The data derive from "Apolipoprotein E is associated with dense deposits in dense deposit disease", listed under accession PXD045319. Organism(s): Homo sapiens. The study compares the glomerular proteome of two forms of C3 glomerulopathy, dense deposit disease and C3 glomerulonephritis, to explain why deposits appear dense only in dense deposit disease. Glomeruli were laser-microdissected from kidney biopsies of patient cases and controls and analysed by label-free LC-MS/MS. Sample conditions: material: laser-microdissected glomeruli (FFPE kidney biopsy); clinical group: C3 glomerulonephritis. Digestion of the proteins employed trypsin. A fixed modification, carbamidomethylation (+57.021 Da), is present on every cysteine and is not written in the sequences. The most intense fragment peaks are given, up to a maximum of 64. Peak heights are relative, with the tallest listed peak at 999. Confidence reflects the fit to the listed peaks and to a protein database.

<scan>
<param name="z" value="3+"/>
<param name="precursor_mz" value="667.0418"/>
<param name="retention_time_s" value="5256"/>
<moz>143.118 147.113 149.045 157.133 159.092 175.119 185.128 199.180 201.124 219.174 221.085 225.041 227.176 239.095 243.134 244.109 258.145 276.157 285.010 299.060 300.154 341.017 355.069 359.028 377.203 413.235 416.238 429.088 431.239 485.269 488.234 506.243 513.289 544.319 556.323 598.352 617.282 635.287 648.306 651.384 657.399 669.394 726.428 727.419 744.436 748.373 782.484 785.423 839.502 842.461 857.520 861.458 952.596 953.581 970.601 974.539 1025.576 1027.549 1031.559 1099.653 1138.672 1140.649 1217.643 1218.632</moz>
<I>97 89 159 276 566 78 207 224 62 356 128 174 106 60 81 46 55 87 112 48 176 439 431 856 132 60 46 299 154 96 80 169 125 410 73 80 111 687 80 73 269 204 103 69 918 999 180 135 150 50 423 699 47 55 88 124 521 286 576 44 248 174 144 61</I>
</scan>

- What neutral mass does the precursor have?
  Computed: 1998.104 Da. Method: (m/z − 1.00728) × 3.

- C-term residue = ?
  Lysine, i.e. K.

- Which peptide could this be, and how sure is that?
  #1 LADLKQLWGLLIEETEK [99%]

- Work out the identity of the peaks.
  147.11 is y1; 157.13 is a2; 159.09 is imm W; 185.13 is b2; 199.18 is int. LL-CO; 227.18 is int. LL; 243.13 is int. IE; 244.11 is int. WG; 258.15 is y2-H2O; 276.16 is y2; 300.15 is b3; 377.20 is y3; 413.24 is b4; 431.24 is y7++; 485.27 is int. DLKQ; 488.23 is y4-H2O; 506.24 is y4; 513.29 is b9++; 556.32 is int. KQLW; 617.28 is y5-H2O; 635.29 is y5; 651.38 is b6-H2O; 669.39 is b6; 748.37 is y6; 782.48 is b7; 785.42 is y13-NH3++; 861.46 is y7; 974.54 is y8; 1025.58 is b9; 1031.56 is y9; 1138.67 is b10; 1217.64 is y10
Likely co-fragmented peptide: MKEPLSVLEILSLIQQR, 3+, precursor 666.39. Ions: 175.12 is y1; 544.32 is y4; 744.44 is y6; 857.52 is y7; 970.60 is y8; 1027.55 is b9; 1099.65 is y9